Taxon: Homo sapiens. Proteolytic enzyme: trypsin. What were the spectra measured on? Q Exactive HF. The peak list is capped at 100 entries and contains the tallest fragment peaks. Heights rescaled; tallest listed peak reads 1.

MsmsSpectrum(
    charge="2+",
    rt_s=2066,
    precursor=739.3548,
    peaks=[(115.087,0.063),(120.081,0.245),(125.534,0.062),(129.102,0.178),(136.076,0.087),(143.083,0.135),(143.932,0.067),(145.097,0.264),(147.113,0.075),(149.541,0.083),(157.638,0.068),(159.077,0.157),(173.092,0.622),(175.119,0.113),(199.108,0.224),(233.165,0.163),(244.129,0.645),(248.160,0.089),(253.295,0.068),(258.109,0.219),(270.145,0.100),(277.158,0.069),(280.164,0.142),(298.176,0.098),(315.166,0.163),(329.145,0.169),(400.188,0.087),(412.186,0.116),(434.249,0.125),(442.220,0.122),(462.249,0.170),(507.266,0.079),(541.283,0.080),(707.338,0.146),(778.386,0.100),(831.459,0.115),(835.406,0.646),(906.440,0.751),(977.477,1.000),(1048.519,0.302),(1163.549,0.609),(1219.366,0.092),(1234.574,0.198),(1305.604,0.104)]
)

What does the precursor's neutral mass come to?
It comes to 1476.695 Da, via (m/z − 1.00728) × 2.

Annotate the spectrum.
y1+ +R at 175.119, y4+ +NAF at 507.266, y6+ +AE at 707.338, y7+ +A at 778.386, y8+ +G at 835.406, y9+ +A at 906.440, y10+ +A at 977.477, y11+ +A at 1048.519, y12+ +N(+0.98) at 1163.549, y13+ +A at 1234.574, y14+ +A at 1305.604, b2+ +TA at 173.092, b3+ +A at 244.129, b4+ +A at 315.166, b5-H2O+ at 412.186, a2+ at 145.097, AA-CO internal at 115.087, AA internal at 143.083, AAN(+0.98) internal at 258.109, AAAN(+0.98) internal at 329.145, imm. F at 120.081

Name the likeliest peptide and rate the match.
TAAAN(+0.98)AAAGAAENAFR
Confidence: very strong, 99%
Other contenders: n/a

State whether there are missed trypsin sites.
Zero.

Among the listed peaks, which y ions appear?
y1, y4, y6, y7, y8, y9, y10, y11, y12, y13 and y14.

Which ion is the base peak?
The ion y10+ gives the peak at m/z 977.477; it corresponds to the last 10 residues (AAGAAENAFR), charge 1+.

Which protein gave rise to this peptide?
Secretory carrier-associated membrane protein 3 (SCAMP3, O14828), residues 330 to 345.